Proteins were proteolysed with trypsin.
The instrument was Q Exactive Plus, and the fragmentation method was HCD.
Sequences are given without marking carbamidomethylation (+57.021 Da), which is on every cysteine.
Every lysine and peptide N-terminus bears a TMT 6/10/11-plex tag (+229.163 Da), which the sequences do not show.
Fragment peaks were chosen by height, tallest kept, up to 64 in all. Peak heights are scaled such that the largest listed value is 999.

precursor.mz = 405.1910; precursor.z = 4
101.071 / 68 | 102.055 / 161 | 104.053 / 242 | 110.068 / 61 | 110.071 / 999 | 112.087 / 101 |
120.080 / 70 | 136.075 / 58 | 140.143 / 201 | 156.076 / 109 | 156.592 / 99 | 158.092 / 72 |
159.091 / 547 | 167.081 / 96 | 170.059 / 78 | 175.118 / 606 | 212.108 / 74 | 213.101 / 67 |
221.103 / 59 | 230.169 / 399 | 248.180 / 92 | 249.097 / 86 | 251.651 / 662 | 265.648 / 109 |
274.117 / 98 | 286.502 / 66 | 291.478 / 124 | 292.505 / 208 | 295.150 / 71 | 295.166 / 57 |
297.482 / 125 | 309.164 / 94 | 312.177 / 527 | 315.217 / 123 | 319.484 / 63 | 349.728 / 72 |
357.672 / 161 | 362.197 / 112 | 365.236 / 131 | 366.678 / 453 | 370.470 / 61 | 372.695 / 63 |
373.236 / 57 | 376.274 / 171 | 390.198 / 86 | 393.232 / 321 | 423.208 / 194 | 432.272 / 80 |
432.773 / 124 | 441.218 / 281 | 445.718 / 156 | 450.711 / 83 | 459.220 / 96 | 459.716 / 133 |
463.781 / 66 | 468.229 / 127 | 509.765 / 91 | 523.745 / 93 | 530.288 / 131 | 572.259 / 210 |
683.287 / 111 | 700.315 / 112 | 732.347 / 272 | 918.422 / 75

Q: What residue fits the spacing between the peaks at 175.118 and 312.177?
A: The match is histidine (H): gap 137.059, residue mass 137.059.

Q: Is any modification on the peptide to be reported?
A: No, nothing to report.

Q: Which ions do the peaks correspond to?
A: [(110.07, "Imm-H"), (175.12, "y(1)"), (159.09, "Imm-W"), (312.18, "y(2)"), (366.68, "b(4)++"), (230.17, "cleaved tag"), (393.23, "b(1)"), (441.22, "y(3)"), (732.35, "b(4)"), (104.05, "Imm-M"), (572.26, "y(4)"), (423.21, "y(3)-H2O"), (357.67, "b(4)-H2O++"), (102.06, "Imm-E"), (459.72, "b(5)++"), (365.24, "a(1)"), (530.29, "b(2)"), (700.32, "y(5)"), (683.29, "y(5)-NH3"), (265.65, "b(2)++"), (112.09, "Imm-R-NH3"), (156.59, "y(2)++"), (309.16, "b(3)++"), (523.75, "b(6)++"), (450.71, "b(5)-H2O++"), (918.42, "b(5)"), (212.11, "y(3)-H2O++"), (158.09, "y(1)-NH3"), (295.15, "y(2)-NH3"), (101.07, "Imm-Q"), (136.08, "Imm-Y")]

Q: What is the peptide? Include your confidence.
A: YHSDWQMEHR
Posterior probability: 0.99

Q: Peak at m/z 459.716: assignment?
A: Ion b(5)++ is the peak at m/z 459.716: the first 5 residues (YHSDW), charge 2+.

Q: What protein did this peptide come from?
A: Chromodomain-helicase-DNA-binding protein 1 isoform X1 (chd1, A0A8M3B604), residues 1735 to 1744.

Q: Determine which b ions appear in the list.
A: b1, b2, b3, b4, b5 and b6.

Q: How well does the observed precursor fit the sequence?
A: With a calculated m/z of 405.1912, the error comes to -0.5 ppm.